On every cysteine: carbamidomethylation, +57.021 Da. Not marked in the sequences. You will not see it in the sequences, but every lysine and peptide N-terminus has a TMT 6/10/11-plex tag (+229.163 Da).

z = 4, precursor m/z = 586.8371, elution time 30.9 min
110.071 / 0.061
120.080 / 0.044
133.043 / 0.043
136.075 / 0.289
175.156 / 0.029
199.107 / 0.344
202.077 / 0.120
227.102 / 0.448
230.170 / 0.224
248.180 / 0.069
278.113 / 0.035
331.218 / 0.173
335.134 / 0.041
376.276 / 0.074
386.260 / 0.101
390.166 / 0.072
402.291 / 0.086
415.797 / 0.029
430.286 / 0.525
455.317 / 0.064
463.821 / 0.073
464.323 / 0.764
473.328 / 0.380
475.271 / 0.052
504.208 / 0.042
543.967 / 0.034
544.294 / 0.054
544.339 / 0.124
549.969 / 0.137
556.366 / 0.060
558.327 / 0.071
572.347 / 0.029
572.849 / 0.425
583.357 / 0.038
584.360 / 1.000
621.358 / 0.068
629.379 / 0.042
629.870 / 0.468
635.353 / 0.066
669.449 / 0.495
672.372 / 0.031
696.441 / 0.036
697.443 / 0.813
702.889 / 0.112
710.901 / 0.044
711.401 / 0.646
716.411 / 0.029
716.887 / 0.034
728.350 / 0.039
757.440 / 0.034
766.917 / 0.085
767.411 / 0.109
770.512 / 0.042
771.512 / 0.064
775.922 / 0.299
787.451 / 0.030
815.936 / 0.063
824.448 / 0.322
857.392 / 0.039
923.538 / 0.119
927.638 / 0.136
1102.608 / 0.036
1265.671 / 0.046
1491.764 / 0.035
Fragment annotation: 133.043 [imm C(cam)], 136.075 [imm Y], 199.107 [PE-CO internal], 227.102 [PE internal], 230.170 [intact tag], 278.113 [YN internal], 331.218 [b1], 335.134 [YNG internal], 376.276 [y1], 390.166 [PEY internal], 402.291 [a2], 415.797 [y3^2], 430.286 [b2], 455.317 [y2-H2O], 464.323 [y4^2], 473.328 [y2], 504.208 [PEYN internal], 544.339 [y5^2], 549.969 [y10^3], 556.366 [a4], 572.849 [y6^2], 584.360 [b4], 621.358 [y7-NH3^2], 629.870 [y7^2], 669.449 [a5], 672.372 [GCPK internal], 697.443 [b5], 702.889 [y8-NH3^2], 711.401 [y8^2], 766.917 [y9-H2O^2], 767.411 [y9-NH3^2], 775.922 [y9^2], 815.936 [y10-NH3^2], 824.448 [y10^2], 923.538 [b7], 927.638 [y4]
Candidate: TVPGLPEYNGCPKPK 99%
PTMs: only the fixed ones
Chemical formula: C98[13C]12H177N22[15N]3O28S
Calculated mass: 2343.3229 Da
Explained intensity: 87%
Precursor neutral mass: 2343.319 Da
Termini: one end was not made by the enzyme

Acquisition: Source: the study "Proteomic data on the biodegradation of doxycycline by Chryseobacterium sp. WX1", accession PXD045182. Derived from Chryseobacterium sp. P567. Experimental condition: strain: WX1; material: cells; time: 24 h; medium: doxycycline degradation medium. For digestion, trypsin was used. MS instrument: Orbitrap Exploris 480 | fragmentation: HCD.